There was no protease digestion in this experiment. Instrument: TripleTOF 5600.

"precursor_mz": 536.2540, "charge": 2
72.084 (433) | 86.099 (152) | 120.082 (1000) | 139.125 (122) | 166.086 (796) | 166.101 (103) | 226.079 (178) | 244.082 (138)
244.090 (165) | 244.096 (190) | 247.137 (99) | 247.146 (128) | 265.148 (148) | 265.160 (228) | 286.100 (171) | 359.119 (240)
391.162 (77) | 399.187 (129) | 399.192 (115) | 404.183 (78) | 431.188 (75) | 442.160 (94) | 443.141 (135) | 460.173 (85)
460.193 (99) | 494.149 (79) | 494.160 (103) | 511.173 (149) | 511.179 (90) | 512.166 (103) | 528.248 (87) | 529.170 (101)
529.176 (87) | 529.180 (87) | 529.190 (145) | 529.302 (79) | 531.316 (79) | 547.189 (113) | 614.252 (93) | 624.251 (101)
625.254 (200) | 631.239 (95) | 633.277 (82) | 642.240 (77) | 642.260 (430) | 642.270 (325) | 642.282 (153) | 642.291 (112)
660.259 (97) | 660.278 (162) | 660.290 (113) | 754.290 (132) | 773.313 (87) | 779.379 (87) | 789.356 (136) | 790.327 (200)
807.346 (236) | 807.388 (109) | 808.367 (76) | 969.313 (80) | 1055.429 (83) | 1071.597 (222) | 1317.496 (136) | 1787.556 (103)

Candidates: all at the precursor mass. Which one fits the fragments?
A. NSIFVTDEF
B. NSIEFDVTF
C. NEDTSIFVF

C, which is NEDTSIFVF.

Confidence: almost certain
Fragment annotation:
86.10 imm L/I
120.08 imm F
166.09 y1
226.08 b2-H2O
244.09 b2
247.15 y2-H2O
265.16 y2
359.12 b3
442.16 b4-H2O
443.14 b4-NH3
460.17 b4
529.19 b5-H2O
547.19 b5
642.27 b6-H2O
660.28 b6
789.36 b7-H2O
790.33 b7-NH3
807.35 b7